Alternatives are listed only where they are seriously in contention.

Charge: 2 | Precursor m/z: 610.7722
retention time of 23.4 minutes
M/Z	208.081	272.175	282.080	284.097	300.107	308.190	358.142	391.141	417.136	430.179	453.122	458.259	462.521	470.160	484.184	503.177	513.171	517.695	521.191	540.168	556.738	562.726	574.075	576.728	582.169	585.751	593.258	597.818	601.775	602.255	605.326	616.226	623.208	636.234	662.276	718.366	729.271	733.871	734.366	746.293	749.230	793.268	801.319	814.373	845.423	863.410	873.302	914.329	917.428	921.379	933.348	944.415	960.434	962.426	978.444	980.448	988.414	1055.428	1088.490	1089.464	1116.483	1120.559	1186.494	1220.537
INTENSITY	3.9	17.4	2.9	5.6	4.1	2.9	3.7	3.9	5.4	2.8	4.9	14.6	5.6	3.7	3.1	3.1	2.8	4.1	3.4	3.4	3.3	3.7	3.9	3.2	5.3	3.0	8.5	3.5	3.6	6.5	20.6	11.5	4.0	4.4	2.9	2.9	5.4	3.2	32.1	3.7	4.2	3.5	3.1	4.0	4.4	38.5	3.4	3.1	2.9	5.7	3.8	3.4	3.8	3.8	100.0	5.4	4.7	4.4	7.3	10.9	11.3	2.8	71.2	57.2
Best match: NQDEEFWPR
Est. probability: 99%
Precursor error: +3.3 ppm; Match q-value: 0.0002; Measured neutral mass: 1219.530 Da
Ion assignments:
y2	272.18
y3	458.26
y4	605.33
y5	734.37
y6	863.41
y7	978.44
b3	358.14
b5	616.23
y7-H2O	960.43
y8-H2O	1088.49
y8-NH3	1089.46
b4-NH3	470.16
precursor-H2O 2+	601.78
precursor-NH3 2+	602.26
internal DEEF	521.19

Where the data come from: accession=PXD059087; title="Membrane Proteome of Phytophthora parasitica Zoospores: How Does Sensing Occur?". The sample analysed here came from Phytophthora nicotianae. The sample: material: zoospore flagella membrane fraction; time: zoospore stage; medium: V8 liquid medium, then 2% water agar for 7 days, zoospores released in water; extract: membrane-enriched (Mem-PER), SDS-PAGE gel band in-gel tryptic digest. The proteins had been digested by trypsin. These spectra were measured on timsTOF Pro.